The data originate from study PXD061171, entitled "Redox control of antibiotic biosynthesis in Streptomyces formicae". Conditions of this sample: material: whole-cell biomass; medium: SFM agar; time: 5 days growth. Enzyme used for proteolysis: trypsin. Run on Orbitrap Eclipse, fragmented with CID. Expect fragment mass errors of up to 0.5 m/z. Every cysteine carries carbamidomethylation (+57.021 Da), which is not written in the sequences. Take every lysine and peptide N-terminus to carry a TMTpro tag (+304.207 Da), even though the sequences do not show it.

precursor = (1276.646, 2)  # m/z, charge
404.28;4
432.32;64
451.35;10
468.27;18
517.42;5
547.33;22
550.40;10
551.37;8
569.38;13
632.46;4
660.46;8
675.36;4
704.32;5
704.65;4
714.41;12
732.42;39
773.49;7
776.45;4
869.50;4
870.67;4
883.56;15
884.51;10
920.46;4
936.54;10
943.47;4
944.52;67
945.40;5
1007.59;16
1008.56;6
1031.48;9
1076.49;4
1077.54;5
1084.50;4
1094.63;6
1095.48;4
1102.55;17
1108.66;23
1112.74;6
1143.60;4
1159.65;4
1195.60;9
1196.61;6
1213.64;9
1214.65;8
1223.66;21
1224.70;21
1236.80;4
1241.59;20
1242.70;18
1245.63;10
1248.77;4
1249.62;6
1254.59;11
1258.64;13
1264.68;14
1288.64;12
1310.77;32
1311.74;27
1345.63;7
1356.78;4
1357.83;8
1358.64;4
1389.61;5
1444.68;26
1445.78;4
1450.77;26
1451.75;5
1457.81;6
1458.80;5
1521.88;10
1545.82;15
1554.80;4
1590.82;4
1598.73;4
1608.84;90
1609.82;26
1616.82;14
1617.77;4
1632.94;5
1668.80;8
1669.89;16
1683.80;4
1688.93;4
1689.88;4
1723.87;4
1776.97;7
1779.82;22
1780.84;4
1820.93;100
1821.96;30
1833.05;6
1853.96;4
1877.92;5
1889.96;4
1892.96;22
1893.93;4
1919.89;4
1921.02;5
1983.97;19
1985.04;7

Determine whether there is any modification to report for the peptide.
Negative.

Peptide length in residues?
It has 21 residues.

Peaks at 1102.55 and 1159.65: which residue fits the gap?
That is a gap of 57.10, so it matches glycine (G) (residue mass 57.02).

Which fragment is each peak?
432.32: y4
547.33: y5 +D
660.46: y6 +I
773.49: y7 +I
936.54: y8 +Y
1007.59: y9 +A
1108.66: y10 +T
1264.68: y12 +GV
1450.77: y14 +GE
1521.88: y15 +A
1608.84: y16 +S
1723.87: y17 +D
1820.93: y18 +P
1983.97: y19 +Y
468.27: b1 +Y
569.38: b2 +T
732.42: b3 +Y
944.52: b5 +PD
1031.48: b6 +S
1102.55: b7 +A
1159.65: b8 +G
1288.64: b9 +E
1345.63: b10 +G
1444.68: b11 +V
1545.82: b12 +T
1616.82: b13 +A
1779.82: b14 +Y
1892.96: b15 +I
1590.82: y16-H2O
714.41: b3-H2O
1084.50: b7-H2O
1598.73: b13-H2O
704.32: a3
945.40: b5 13C
1008.56: y9 13C
1445.78: b11 13C
1451.75: y14 13C
1609.82: y16 13C
1617.77: b13 13C
1780.84: b14 13C
1821.96: y18 13C
1893.93: b15 13C
1985.04: y19 13C

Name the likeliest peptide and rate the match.
YTYPDSAGEGVTAYIIDTGVR [0.99]